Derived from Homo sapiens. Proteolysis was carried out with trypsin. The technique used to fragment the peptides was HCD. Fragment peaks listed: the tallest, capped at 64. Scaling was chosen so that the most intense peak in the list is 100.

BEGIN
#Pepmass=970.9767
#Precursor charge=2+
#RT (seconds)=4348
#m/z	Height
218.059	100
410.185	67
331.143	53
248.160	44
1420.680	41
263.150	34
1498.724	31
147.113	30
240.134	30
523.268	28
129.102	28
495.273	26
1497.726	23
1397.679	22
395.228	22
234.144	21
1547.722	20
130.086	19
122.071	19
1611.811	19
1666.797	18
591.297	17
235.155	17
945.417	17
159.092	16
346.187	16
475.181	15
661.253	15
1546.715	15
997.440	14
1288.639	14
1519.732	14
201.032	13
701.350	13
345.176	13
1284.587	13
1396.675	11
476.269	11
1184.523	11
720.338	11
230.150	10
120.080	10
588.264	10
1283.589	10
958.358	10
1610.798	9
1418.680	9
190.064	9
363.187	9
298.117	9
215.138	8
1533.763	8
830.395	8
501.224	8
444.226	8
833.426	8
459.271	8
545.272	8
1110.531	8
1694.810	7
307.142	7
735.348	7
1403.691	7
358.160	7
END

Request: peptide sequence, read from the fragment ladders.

The 2+ precursor ion, m/z 970.9767, has neutral mass 1939.939 Da.

The y series goes from the C-terminus, and its starting value is water plus a proton (19.018):
y1 147.113: +128.095 = K
y2 248.160: +101.047 = T
y3 395.228: +147.068 = F
y? 1184.523: +789.295 = residues not identified by this step
y? 1283.589: +99.066 = V
y? 1396.675: +113.086 = L/I
y? 1497.726: +101.051 = T
y? 1610.798: +113.072 = L/I
From the final y ion to the full peptide (MH+): 330.15 = residues not identified by this step

Starting from a proton (1.007), the b series reads from the N-terminus:
b2 218.059: +217.052 = a gap consistent with C(+57.02) + G
b3 331.143: +113.084 = L/I
b4 444.226: +113.083 = L/I
b5 545.272: +101.046 = T
b? 1288.639: +743.367 = residues not identified by this step
b? 1546.715: +258.076 = tentatively E + E
(MH+ - H2O) less the final b ion: 376.22 = residues not identified by this step

From b 1288.639, y 1184.523 and the neutral mass: 531.21 = residues not identified by this step

What the steps support is <217.052>LLTLV<531.21><258.076>FTK; they leave the rest open. L is written for L/I.

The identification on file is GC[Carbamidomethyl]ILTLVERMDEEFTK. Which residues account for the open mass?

GC[Carbamidomethyl] weighs 217.052, for the gap of 217.052.
ERMD weighs 531.211, for the gap of 531.21.
EE weighs 258.085, for the gap of 258.076.
Its calculated mass is 1939.938 Da, and the precursor gives 1939.939.

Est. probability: 99%
Peak identities: 120.080 -> Imm-F, 129.102 -> y_1-H2O, 130.086 -> y_1-NH3, 147.113 -> y_1, 190.064 -> a_2, 218.059 -> b_2, 230.150 -> y_2-H2O, 248.160 -> y_2, 331.143 -> b_3, 395.228 -> y_3, 444.226 -> b_4, 545.272 -> b_5, 1184.523 -> y_9, 1283.589 -> y_10, 1284.587 -> y_10 13C, 1288.639 -> b_11, 1396.675 -> y_11, 1497.726 -> y_12, 1498.724 -> y_12 13C, 1546.715 -> b_13, 1547.722 -> b_13 13C, 1610.798 -> y_13